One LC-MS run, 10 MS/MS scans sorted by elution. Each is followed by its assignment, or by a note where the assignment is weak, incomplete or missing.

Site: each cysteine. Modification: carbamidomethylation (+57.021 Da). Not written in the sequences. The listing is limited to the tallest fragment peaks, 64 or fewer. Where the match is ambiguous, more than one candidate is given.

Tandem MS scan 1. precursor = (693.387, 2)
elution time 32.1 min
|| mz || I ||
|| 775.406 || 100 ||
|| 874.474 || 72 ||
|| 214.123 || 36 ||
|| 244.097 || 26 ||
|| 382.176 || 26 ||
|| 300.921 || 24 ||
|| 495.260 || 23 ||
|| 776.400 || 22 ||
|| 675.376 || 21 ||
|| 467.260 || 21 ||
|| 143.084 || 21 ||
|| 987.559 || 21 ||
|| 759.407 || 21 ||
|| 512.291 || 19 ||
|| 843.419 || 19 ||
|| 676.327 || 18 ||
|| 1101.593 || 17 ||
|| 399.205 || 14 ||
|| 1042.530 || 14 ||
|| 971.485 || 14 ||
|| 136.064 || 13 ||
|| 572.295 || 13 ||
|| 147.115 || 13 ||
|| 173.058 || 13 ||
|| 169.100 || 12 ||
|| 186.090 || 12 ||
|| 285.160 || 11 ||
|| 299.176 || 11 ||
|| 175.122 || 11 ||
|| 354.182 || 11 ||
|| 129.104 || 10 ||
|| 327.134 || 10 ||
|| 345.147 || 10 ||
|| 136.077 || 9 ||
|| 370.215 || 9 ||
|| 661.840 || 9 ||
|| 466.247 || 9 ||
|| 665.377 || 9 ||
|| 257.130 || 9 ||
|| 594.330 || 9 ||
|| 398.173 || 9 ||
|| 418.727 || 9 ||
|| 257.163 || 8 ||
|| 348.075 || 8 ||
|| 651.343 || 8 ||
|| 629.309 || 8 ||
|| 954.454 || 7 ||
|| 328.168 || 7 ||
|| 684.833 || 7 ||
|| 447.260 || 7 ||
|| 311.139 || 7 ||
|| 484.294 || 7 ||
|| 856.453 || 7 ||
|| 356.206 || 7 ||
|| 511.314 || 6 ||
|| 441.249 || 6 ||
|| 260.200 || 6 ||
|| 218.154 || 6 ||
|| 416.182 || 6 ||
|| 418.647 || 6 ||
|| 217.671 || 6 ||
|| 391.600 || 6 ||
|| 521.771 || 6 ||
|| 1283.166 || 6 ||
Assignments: y_1-H2O = 129.104 | b_2 = 143.084 | y_1 = 147.115 | internal AN = 186.090 | b_3 = 214.123 | y_2 = 218.154 | internal AAN = 257.130 | a_4 = 257.163 | b_4 = 285.160 | internal ANI = 299.176 | internal AAAN = 328.168 | internal AANI = 370.215 | b_5-NH3 = 382.176 | b_5 = 399.205 | y_5 = 447.260 | a_6 = 484.294 | b_6-NH3 = 495.260 | b_6 = 512.291 | b_7-NH3 = 594.330 | y_8 = 775.406 | y_9 = 874.474 | y_10 = 987.559 | y_11 = 1101.593
Proposed peptide: AAAANIVP[+15.9949]NTTGAAK
Probability: 0.70
Close rivals: none of these, 0.30

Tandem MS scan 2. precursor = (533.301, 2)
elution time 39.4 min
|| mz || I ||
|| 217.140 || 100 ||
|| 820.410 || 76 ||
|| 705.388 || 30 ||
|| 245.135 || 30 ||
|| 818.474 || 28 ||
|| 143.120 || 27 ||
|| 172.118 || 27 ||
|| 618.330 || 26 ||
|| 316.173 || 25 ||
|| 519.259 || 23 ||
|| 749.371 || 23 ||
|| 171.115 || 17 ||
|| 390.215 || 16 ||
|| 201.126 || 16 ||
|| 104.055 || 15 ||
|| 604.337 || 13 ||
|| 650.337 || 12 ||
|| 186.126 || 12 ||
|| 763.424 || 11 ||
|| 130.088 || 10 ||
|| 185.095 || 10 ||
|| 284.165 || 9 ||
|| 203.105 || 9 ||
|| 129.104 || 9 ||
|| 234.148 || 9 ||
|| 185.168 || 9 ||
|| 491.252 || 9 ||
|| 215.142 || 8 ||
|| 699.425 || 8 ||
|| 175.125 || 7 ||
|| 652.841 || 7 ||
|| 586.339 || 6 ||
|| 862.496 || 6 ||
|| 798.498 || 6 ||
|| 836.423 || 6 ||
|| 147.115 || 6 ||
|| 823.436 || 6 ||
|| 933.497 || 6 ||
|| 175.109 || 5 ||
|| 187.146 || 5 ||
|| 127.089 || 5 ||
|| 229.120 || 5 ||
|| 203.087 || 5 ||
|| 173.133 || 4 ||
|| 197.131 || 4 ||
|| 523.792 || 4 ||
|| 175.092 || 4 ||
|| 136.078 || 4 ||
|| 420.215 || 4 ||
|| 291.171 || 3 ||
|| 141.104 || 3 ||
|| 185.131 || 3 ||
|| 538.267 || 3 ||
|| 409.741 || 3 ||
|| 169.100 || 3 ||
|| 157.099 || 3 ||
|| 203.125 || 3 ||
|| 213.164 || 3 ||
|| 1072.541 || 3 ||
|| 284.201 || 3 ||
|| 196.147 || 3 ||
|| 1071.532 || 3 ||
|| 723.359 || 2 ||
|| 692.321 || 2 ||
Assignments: M immonium = 104.055 | a_2 = 175.109 | b_2-H2O = 185.095 | b_2 = 203.105 | b_3-H2O = 284.165 | y_4-NH3 = 519.259 | precursor-H2O^2 = 523.792 | y_5 = 650.337 | y_6 = 763.424 | y_7 = 862.496
Proposed peptide: TTVINM[+15.9949]ITR isolated at M+1
Probability: 0.30
Close rivals: none of these, 0.70

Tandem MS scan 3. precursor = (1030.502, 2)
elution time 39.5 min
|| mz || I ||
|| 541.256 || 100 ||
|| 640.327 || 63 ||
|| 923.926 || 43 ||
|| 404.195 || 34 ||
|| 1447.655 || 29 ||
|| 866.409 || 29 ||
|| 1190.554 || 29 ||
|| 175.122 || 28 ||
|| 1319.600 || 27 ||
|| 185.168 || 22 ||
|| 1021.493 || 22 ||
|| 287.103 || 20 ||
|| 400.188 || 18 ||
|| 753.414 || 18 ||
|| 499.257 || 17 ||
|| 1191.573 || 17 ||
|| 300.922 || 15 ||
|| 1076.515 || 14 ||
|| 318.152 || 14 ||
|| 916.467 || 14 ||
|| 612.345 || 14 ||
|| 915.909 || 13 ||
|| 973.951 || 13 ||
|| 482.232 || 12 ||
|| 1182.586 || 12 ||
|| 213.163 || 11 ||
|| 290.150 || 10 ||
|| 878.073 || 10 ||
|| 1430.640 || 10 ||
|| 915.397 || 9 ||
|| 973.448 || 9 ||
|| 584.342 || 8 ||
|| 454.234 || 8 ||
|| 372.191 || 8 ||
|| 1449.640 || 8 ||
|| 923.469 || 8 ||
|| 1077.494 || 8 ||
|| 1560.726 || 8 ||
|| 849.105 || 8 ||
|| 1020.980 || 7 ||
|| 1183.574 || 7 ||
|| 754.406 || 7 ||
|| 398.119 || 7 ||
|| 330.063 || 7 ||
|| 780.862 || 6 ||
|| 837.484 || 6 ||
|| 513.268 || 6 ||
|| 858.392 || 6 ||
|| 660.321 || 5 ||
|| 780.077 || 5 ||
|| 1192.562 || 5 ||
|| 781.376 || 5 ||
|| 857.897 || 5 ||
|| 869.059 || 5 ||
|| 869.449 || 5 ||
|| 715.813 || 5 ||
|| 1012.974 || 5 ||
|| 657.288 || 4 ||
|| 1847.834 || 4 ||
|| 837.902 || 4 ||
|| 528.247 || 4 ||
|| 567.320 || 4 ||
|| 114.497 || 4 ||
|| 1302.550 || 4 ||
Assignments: y_1 = 175.122 | a_2 = 185.168 | b_2 = 213.163 | internal N[+0.9840]GN = 287.103 | y_2 = 290.150 | internal N[+0.9840]GNI = 400.188 | y_3 = 404.195 | b_5-NH3 = 482.232 | b_5 = 499.257 | y_4 = 541.256 | b_6 = 612.345 | y_5 = 640.327 | y_11-NH3^2 = 715.813 | y_6 = 753.414 | y_13^2 = 837.902 | y_14-NH3^2 = 857.897 | y_14-NH3^2+i = 858.392 | y_14^2 = 866.409 | b_8 = 869.449 | y_15-NH3^2 = 915.397 | y_7 = 916.467 | y_15^2 = 923.926 | y_16^2 = 973.448 | y_16^2+i = 973.951 | precursor-H2O^2 = 1020.980 | precursor-NH3^2 = 1021.493 | y_8 = 1076.515 | y_9 = 1190.554 | y_10 = 1319.600 | y_11-NH3 = 1430.640 | y_11 = 1447.655 | y_12 = 1560.726
Proposed peptide: IVN[+0.9840]GNIQENCYIVHNDR isolated at M+1
Probability: 0.90
Monoisotopic mass: 2057.9589 Da | From protein: MBL fold metallo-hydrolase (yqgX, A0A1D2KCQ7) | Position in protein: 7-23 | Organism: Brochothrix thermosphacta

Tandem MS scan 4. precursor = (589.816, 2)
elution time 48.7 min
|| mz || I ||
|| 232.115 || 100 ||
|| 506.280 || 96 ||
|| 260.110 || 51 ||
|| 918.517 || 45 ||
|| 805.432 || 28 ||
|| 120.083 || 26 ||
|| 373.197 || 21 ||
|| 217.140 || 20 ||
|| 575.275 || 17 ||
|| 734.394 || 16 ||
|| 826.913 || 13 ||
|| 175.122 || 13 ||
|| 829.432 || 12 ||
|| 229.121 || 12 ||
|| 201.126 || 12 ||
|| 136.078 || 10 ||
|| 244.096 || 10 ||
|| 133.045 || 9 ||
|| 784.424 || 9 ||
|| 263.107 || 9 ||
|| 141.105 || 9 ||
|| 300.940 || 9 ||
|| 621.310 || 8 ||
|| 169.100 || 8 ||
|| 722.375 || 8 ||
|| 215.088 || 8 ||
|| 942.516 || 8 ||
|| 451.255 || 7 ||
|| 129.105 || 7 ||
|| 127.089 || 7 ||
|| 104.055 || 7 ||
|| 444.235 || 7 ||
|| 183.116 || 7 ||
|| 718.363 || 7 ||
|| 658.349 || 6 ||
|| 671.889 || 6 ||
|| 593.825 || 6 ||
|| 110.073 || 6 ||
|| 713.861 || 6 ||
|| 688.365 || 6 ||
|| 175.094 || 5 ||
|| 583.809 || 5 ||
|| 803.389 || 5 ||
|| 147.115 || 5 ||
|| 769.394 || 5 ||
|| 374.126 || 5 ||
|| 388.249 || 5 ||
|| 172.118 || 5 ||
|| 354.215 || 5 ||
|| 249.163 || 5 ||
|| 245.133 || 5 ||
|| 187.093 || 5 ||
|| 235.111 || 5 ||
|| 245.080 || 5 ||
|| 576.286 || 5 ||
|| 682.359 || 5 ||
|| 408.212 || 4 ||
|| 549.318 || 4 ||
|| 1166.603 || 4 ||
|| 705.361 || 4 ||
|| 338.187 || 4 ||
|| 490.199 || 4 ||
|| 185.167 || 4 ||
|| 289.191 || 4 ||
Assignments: a_1 = 133.045 | Y immonium = 136.078 | internal PA-CO = 141.105 | internal PA = 169.100 | y_1 = 175.122 | internal LD-CO = 201.126 | internal LD = 229.121 | a_2 = 232.115 | internal AY = 235.111 | b_2 = 260.110 | y_2 = 338.187 | b_3 = 373.197 | b_4 = 444.235 | y_4 = 506.280 | y_5 = 621.310 | y_6 = 734.394 | y_7 = 805.432 | y_8 = 918.517
Proposed peptide: CVLALDPAYR isolated at M+1
Probability: 0.99
Monoisotopic mass: 1176.5961 Da | From protein: RNA helicase transcriptional accessory protein (tex, A0A1D2LP95) | Position in protein: 319-328 | Organism: Brochothrix thermosphacta

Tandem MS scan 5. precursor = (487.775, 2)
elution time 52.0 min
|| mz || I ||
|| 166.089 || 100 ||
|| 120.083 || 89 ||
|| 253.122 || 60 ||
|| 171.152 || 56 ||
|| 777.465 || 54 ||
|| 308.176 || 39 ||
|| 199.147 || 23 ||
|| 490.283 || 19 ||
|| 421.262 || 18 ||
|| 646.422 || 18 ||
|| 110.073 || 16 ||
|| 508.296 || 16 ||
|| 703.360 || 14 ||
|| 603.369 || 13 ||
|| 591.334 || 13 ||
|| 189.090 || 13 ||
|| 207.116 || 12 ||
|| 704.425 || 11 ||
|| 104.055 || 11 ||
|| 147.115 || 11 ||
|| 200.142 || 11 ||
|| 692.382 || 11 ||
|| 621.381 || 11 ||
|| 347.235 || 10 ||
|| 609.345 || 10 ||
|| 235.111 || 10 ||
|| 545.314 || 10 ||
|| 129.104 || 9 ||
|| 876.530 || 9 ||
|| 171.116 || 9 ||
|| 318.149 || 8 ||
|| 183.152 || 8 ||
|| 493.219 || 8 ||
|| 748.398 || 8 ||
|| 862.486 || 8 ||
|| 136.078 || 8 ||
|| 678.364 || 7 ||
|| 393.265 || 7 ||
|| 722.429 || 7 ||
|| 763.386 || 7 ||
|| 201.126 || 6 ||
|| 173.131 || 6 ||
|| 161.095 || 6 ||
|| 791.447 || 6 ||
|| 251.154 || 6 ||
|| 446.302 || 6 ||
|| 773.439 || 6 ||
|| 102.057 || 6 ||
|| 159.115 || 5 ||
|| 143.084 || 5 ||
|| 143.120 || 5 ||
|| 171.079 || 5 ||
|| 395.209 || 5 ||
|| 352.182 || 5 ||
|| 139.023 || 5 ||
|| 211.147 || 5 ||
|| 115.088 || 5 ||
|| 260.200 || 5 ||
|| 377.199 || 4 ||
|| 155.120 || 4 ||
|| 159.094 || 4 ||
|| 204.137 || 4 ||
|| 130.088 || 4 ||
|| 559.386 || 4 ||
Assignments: H immonium = 110.073 | F immonium = 120.083 | a_2 = 143.120 | internal TS-CO = 161.095 | y_1 = 166.089 | internal TS-H2O = 171.079 | b_2 = 171.116 | internal IS-CO = 173.131 | internal TS = 189.090 | internal IS = 201.126 | y_2-H2O = 235.111 | internal HI = 251.154 | y_2 = 253.122 | b_3 = 308.176 | a_4 = 393.265 | internal GHIS = 395.209 | b_4 = 421.262 | b_5-H2O = 490.283 | b_5 = 508.296 | b_6-H2O = 603.369 | b_6 = 621.381 | b_7-H2O = 704.425 | b_7 = 722.429 | b_8-H2O = 791.447
Proposed peptide: IGHISITSF
Probability: 0.99
Monoisotopic mass: 973.5233 Da

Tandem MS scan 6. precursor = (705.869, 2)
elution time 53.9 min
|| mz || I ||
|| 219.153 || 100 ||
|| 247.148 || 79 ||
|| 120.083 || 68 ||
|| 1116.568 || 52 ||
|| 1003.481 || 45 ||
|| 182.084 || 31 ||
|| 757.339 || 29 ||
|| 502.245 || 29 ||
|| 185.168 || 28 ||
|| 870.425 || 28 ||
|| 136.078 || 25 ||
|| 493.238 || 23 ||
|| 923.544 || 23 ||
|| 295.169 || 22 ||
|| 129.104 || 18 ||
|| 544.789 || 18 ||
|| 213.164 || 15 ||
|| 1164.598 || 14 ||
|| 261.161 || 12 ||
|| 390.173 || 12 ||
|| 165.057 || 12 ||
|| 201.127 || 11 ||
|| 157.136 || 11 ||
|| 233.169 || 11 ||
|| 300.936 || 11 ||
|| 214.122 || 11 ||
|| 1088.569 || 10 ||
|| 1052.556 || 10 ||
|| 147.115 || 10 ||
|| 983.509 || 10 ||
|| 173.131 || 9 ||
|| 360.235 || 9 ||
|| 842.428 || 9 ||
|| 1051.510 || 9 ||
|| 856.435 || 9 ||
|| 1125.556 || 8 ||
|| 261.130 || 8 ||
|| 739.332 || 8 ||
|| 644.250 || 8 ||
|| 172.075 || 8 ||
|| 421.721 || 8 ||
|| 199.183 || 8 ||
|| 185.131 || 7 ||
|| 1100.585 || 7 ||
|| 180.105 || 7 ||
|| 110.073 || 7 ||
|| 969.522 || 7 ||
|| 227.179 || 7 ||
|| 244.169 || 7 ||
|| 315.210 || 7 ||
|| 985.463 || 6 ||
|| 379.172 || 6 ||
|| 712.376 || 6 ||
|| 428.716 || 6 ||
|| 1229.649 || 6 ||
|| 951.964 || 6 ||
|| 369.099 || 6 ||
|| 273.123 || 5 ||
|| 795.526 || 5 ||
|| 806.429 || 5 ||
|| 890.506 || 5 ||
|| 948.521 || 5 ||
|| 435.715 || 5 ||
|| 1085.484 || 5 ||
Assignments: H immonium = 110.073 | F immonium = 120.083 | Y immonium = 136.078 | internal LS-CO = 173.131 | y_1 = 182.084 | internal VL-CO = 185.168 | internal LL-CO = 199.183 | internal LS = 201.127 | internal VL = 213.164 | a_2 = 219.153 | internal LL = 227.179 | b_2 = 247.148 | internal M[+15.9949]L = 261.130 | y_2 = 295.169 | b_3 = 360.235 | b_10-H2O^2 = 493.238 | b_10^2 = 502.245 | b_9 = 856.435 | b_10-H2O = 985.463 | b_10 = 1003.481 | y_10 = 1051.510 | a_11 = 1088.569 | y_11-CH4SO = 1100.585 | b_11 = 1116.568 | y_11 = 1164.598 | b_12 = 1229.649
Proposed peptide: FVLSAGHGSM[+15.9949]LLY
Probability: 0.98
Monoisotopic mass: 1409.7013 Da

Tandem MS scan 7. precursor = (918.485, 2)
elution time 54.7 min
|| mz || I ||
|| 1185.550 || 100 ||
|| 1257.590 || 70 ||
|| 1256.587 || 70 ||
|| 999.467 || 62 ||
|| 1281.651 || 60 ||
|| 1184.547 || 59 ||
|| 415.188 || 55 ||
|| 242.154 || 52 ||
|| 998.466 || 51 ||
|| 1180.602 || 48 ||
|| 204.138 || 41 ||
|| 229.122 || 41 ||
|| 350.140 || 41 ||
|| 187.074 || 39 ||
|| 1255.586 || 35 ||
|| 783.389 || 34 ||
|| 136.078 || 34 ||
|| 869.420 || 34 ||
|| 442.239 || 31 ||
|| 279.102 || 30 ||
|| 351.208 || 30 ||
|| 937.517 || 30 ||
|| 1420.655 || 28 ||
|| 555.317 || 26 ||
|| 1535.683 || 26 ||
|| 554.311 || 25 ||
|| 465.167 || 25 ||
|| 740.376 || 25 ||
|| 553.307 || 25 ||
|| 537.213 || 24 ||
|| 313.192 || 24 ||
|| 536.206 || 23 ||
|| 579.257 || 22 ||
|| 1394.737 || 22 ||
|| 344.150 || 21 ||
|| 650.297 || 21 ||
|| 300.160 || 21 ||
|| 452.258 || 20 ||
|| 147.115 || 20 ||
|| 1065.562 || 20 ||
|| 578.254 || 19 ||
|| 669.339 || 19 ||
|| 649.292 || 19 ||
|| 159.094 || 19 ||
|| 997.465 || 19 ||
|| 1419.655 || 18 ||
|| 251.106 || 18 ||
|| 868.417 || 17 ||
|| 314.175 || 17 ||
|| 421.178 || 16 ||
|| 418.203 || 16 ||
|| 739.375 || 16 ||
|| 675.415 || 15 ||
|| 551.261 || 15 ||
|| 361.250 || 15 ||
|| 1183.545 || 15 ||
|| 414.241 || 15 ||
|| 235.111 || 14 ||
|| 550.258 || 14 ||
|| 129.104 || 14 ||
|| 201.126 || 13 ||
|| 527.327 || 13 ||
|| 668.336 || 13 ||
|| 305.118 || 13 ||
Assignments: y_1-H2O = 129.104 | y_1 = 147.115 | b_3 = 242.154 | b_4 = 313.192 | y_3 = 361.250 | a_5 = 414.241 | b_5 = 442.239 | a_6 = 527.327 | b_6 = 555.317 | y_6 = 675.415 | y_8 = 937.517 | y_10 = 1180.602 | y_11 = 1281.651 | y_12 = 1394.737
Proposed peptide: GALAELTN[+0.9840]QFDSNLTIK
Probability: 0.95
Monoisotopic mass: 1834.9313 Da | From protein: Large ribosomal subunit protein uL6 (rplF, A0A1D2LJB4) | Position in protein: 29-45 | Organism: Brochothrix thermosphacta

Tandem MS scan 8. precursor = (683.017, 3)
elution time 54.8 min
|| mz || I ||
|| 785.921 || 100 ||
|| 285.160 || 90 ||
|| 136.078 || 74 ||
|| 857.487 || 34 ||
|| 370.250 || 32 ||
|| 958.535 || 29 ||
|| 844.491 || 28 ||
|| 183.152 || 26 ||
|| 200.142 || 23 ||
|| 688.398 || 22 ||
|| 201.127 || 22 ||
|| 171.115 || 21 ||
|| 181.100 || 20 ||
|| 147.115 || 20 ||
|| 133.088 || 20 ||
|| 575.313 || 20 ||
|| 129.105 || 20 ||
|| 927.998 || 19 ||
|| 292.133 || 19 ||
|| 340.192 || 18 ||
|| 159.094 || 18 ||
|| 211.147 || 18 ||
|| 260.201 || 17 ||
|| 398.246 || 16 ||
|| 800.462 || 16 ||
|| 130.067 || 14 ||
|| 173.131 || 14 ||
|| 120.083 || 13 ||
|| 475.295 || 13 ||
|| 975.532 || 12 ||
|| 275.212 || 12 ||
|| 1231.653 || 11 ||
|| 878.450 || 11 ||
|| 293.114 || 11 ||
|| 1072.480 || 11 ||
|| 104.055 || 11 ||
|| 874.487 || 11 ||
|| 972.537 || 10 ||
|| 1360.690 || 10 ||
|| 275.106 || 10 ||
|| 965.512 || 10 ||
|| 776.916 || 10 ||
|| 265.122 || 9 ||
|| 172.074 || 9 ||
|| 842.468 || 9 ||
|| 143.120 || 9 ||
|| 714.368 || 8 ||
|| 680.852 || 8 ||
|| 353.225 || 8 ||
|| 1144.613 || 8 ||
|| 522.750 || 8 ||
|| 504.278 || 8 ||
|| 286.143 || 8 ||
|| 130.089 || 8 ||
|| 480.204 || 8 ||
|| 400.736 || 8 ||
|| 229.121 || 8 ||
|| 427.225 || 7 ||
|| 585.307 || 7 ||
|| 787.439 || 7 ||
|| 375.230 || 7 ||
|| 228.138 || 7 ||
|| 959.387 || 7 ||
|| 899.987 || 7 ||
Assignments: M immonium = 104.055 | y_1-H2O = 129.105 | y_1-NH3 = 130.089 | Y immonium = 136.078 | y_1 = 147.115 | y_2 = 260.201 | b_2-NH3 = 275.106 | b_2 = 292.133 | y_3 = 375.230 | b_8^2 = 480.204 | y_4 = 504.278 | y_5 = 575.313 | y_6 = 688.398 | y_13^2 = 714.368 | y_8 = 844.491 | y_16^2 = 878.450 | y_9 = 975.532 | b_9 = 1072.480
Proposed peptide: YQEAQHSDIMGVLAEDIK
Probability: 0.90
Monoisotopic mass: 2045.9728 Da | From protein: Dihydrolipoyl dehydrogenase (lpdA, A0A1D2LH46) | Position in protein: 65-82 | Organism: Brochothrix thermosphacta

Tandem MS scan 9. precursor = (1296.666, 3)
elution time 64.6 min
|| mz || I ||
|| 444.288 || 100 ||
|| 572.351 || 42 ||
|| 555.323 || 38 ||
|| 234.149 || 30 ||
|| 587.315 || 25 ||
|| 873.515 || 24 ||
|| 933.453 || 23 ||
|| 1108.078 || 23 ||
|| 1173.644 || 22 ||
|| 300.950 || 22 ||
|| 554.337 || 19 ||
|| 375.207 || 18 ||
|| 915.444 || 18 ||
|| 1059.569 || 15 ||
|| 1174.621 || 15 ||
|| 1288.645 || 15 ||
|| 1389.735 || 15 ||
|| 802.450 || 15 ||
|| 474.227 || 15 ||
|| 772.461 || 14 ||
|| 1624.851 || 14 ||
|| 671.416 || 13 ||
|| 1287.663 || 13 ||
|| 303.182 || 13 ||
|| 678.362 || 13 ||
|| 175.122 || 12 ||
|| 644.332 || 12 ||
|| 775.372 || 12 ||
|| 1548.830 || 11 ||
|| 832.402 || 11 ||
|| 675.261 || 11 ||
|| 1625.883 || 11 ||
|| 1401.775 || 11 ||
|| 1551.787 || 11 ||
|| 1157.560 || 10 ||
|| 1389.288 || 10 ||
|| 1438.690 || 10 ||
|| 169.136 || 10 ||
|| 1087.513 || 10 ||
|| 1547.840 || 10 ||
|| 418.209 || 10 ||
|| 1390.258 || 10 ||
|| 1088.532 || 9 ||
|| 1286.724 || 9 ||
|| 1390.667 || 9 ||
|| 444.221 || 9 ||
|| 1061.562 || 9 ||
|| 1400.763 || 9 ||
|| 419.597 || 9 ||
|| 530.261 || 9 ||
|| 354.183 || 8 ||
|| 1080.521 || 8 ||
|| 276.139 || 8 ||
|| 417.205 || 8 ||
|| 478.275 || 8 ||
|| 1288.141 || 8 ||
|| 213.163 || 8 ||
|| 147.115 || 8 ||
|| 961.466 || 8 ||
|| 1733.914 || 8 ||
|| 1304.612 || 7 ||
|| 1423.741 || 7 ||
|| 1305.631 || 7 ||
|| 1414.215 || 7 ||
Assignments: y_1 = 147.115 | y_2 = 234.149 | internal FNL = 375.207 | b_4 = 417.205 | y_4 = 444.288 | b_5 = 474.227 | y_5-H2O = 554.337 | y_5-NH3 = 555.323 | y_5 = 572.351 | b_6 = 587.315 | b_7 = 644.332 | y_6 = 671.416 | y_7 = 772.461 | b_8 = 775.372 | b_9 = 832.402 | y_8 = 873.515 | b_10-H2O = 915.444 | b_10 = 933.453 | y_10 = 1173.644 | y_11 = 1286.724 | y_12 = 1400.763 | y_12+i = 1401.775 | y_13 = 1547.840
Proposed peptide: SDITGIGMGTP[+15.9949]GSINYTDGTVVNAFNLNWTTVQPISK isolated at M+3
Probability: 0.99
Monoisotopic mass: 3883.8938 Da | From protein: Glucokinase (glcK, A0A1D2LU08) | Position in protein: 63-99 | Organism: Brochothrix thermosphacta

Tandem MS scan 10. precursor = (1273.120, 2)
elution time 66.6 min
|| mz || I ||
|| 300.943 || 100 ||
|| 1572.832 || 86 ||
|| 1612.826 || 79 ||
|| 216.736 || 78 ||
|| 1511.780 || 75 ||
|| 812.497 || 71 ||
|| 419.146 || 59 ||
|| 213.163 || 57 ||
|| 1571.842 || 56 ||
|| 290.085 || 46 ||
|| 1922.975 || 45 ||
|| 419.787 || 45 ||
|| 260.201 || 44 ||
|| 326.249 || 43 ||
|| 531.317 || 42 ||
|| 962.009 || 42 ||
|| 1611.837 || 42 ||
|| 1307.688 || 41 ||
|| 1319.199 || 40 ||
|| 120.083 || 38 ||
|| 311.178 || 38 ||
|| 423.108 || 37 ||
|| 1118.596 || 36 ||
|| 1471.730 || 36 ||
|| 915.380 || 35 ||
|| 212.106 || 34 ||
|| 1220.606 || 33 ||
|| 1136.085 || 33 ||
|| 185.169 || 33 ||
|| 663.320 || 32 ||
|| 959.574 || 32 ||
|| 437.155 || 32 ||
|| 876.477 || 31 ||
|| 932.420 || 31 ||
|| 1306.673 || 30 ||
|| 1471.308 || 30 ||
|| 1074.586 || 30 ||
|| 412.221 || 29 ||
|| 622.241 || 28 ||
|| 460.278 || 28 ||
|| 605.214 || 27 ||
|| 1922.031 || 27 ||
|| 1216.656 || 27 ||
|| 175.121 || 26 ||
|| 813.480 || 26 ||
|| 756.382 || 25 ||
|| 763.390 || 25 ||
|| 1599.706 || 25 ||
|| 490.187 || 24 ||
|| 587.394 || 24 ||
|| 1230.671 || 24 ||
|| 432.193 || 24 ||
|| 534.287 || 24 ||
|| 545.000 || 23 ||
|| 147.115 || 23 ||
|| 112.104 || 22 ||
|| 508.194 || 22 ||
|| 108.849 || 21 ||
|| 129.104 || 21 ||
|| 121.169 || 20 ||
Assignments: F immonium = 120.083 | y_1-H2O = 129.104 | y_1 = 147.115 | y_2 = 260.201 | b_2 = 290.085 | internal PNV = 311.178 | b_3-H2O = 419.146 | b_3 = 437.155 | y_4 = 460.278 | b_4-H2O = 490.187 | b_4 = 508.194 | y_5 = 531.317 | b_5-NH3 = 605.214 | b_5 = 622.241 | y_8 = 812.497 | b_8-NH3 = 915.380 | b_8 = 932.420 | y_9 = 959.574 | y_10 = 1074.586 | y_21-H2O^2 = 1118.596 | y_12 = 1306.673 | y_12+i = 1307.688 | y_15 = 1611.837 | y_18 = 1922.031
Proposed peptide: ECFANPNVTGFMTDFPALAAEIK isolated at M+2
Probability: 0.75
Close rivals: ECFANPN[+0.9840]VTGFMTDFPALAAEIK isolated at M+1, 0.25
The extra dalton could be deamidation or an isotope peak.

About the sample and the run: Recorded for this sample: material: bacterial cells; medium: meat simulation medium; time: exponential growth phase. Protease for the digest: trypsin. The measurements used Q Exactive HF-X as the mass spectrometer and HCD for fragmentation.